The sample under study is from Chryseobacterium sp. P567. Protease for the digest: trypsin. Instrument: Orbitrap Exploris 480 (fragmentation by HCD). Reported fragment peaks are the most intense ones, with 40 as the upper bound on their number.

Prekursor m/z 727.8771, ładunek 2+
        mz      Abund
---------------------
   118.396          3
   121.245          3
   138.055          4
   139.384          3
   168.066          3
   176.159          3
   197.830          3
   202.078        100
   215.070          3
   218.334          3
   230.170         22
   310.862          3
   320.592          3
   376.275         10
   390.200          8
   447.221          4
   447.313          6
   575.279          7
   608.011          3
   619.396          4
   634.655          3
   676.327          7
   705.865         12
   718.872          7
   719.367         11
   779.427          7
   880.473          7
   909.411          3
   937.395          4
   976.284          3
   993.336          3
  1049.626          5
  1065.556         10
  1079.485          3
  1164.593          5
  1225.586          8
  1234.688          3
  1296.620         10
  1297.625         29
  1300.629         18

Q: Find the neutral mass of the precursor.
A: Neutral mass = 2 × (m/z − 1.00728) = 1453.740 Da.

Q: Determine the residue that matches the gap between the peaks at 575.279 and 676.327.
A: The peaks are 101.048 apart, matching threonine (T) with residue mass 101.048.

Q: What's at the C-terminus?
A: It is lysine (K).

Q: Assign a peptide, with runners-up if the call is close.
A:
1) [+229.1629]-C[+57.0215]GQTC[+57.0215]TAAK[+229.1629] (almost certain, 99%)

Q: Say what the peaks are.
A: 230.170 [whole tag], 376.275 [y_1], 390.200 [b_1], 447.221 [b_2], 447.313 [y_2], 575.279 [b_3], 619.396 [y_4], 676.327 [b_4], 718.872 [prec-H2O^2+], 719.367 [prec-NH3^2+], 779.427 [y_5], 880.473 [y_6], 1065.556 [y_8], 1079.485 [b_8]